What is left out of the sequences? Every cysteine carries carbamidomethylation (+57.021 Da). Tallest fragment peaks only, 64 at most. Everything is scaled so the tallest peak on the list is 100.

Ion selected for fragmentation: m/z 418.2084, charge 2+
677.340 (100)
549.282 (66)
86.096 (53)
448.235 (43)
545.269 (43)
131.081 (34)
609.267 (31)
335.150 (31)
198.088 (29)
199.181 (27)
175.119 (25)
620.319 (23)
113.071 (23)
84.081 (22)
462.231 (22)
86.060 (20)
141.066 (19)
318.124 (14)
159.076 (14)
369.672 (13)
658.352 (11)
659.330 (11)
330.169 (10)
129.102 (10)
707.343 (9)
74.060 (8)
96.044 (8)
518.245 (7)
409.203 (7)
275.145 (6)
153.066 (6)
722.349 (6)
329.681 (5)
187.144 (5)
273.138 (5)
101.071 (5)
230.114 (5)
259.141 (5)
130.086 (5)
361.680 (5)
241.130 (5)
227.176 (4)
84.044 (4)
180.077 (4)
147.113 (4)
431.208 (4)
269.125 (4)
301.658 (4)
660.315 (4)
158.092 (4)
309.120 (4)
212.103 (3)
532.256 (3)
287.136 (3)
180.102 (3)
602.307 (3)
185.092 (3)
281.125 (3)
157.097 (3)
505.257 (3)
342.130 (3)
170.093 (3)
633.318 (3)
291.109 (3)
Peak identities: y1 (175.119); y2 (335.150); y3 (448.235); y4 (549.282); y4^2+ (275.145); y5 (620.319); y6 (677.340); b2 (159.076); b4 (287.136); y1-NH3 (158.092); y2-NH3 (318.124); y3-NH3 (431.208); y4-NH3 (532.256); y5-H2O (602.307); y5-H2O^2+ (301.658); y6-H2O (659.330); y6-NH3 (660.315); y6-H2O^2+ (330.169); b2-H2O (141.066); b3-H2O (198.088); b4-H2O (269.125); a2 (131.081); a4 (259.141); p-H2O^2+ (409.203); int. TGA-H2O (212.103); int. TGA (230.114); T immonium (74.060); L/I immonium (86.096)
Possible peptides:
1. GTGATLCR [almost certain]
Chemical formula: C32H58N12O12S
Calculated mass: 834.4018 Da
Mass error: +0.6 ppm
Matched intensity: 61%
Organism: Pisum sativum
Neutral mass: 834.402 Da
Stretches of unproven order: G1-T2

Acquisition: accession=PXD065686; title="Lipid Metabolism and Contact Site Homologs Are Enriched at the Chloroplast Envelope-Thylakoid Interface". Derived from Lathyrus oleraceus. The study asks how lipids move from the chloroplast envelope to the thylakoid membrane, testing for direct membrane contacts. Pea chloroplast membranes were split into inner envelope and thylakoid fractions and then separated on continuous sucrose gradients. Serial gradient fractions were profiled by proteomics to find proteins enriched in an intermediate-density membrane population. Recorded for this sample: material: chloroplast membrane fraction; extract: sucrose gradient membrane fraction, in-gel tryptic digest. For digestion, trypsin was used. Note that the instrument was Orbitrap Eclipse.